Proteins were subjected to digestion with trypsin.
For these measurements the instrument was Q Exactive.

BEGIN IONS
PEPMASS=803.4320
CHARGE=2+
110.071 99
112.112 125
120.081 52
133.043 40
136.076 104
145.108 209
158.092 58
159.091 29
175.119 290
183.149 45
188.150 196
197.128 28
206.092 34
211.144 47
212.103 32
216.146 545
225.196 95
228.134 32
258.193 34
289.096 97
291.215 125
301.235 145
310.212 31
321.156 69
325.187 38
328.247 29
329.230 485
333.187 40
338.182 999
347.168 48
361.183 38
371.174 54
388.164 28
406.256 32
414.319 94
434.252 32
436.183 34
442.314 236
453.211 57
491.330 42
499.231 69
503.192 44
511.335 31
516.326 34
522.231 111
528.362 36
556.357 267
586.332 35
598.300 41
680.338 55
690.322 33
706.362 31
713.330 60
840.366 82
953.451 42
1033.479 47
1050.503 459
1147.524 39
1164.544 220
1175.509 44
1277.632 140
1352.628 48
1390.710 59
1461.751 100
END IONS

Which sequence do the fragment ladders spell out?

From precursor m/z 803.4320 and charge 2+, the neutral mass comes to 1604.849 Da.

y ladder, read from the C-terminal end, beginning with water plus a proton (19.018):
y1 175.119: +156.101 = R
y2 338.182: +163.063 = Y
y3 453.211: +115.029 = D
y5 680.338: +227.127 = a mass that would fit A + R, or L/I + N, or Q + V
y6 840.366: +160.028 = C(+57.02)
y7 953.451: +113.085 = L/I
y8 1050.503: +97.052 = P
y9 1164.544: +114.041 = N
y10 1277.632: +113.088 = L/I
y11 1390.710: +113.078 = L/I
The gap from the last y ion to the whole peptide (MH+) is 215.15, which corresponds to A with the terminal +144.10

b series (read from the N-terminus; start 1.007, a proton):
b1 216.146: +215.139 = A with the terminal +144.10
b2 329.230: +113.084 = L/I
b3 442.314: +113.084 = L/I
b4 556.357: +114.043 = N

The steps fix [+144.1021]-ALLNPLC[+57.0215][227.127]DYR, where a mass stands for residues that they leave open. Each L may be isoleucine.

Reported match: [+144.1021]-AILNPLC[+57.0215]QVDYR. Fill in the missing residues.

The gap of 227.127 is QV, calculated 227.127.
The peptide's calculated mass is 1604.847 Da.

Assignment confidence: very strong, 99%
Peaks accounted for: y2 at 338.18; b1 at 216.15; b2 at 329.23; y8 at 1050.50; y1 at 175.12; b4 at 556.36; b3 at 442.31; y9 at 1164.54; tag ion at 145.11; a1 at 188.15; a2 at 301.24; y10 at 1277.63; immonium Y at 136.08; C[+57.0215]Q internal at 289.10; a3 at 414.32; y6 at 840.37; PLC[+57.0215]Q internal at 499.23; y2-NH3 at 321.16; PLC[+57.0215]QVD internal at 713.33; y11 at 1390.71; y1-NH3 at 158.09; y3 at 453.21; y5 at 680.34; PLC[+57.0215] internal at 371.17; y8-NH3 at 1033.48; PL internal at 211.14; PL-CO internal at 183.15; C[+57.0215]QVD internal at 503.19; y7 at 953.45; PLC[+57.0215]QV internal at 598.30; immonium C(cam) at 133.04; y9-NH3 at 1147.52; LNP internal at 325.19; a4 at 528.36; y3-NH3 at 436.18; NP internal at 212.10; LN internal at 228.13; C[+57.0215]QV internal at 388.16